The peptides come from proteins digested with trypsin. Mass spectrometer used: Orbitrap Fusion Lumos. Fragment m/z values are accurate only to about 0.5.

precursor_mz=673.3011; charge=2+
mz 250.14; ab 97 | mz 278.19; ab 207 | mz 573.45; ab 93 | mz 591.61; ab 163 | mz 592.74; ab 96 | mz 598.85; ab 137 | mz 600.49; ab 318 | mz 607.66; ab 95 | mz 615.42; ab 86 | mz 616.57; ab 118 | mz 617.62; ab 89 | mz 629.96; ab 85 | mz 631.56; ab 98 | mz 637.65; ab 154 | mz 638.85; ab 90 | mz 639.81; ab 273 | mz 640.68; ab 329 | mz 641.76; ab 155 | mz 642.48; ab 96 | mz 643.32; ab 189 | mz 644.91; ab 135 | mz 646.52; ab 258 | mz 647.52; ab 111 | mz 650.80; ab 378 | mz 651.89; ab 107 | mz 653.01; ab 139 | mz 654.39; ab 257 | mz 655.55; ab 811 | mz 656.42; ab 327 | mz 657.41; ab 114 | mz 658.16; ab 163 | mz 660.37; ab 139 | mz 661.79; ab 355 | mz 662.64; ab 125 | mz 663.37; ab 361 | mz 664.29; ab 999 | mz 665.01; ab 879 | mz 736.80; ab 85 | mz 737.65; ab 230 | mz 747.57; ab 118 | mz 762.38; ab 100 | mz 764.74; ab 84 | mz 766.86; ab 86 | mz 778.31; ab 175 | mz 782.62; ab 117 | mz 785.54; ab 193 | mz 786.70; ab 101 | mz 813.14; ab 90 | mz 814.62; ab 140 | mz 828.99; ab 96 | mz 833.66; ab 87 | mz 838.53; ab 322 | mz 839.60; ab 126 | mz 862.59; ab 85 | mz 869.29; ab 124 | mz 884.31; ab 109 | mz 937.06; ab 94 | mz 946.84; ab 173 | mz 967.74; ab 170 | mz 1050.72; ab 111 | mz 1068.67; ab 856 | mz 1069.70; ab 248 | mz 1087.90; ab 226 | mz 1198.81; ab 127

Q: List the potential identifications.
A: NYTETSGMDTVK (near certain)

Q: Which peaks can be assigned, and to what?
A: 650.80 [y6]; 737.65 [y7]; 838.53 [y8]; 967.74 [y9]; 1068.67 [y10]; 616.57 [y11 2+]; 278.19 [b2]; 1050.72 [y10-H2O]; 664.29 [parent-H2O 2+]; 651.89 [y6 M+1]; 839.60 [y8 M+1]; 1069.70 [y10 M+1]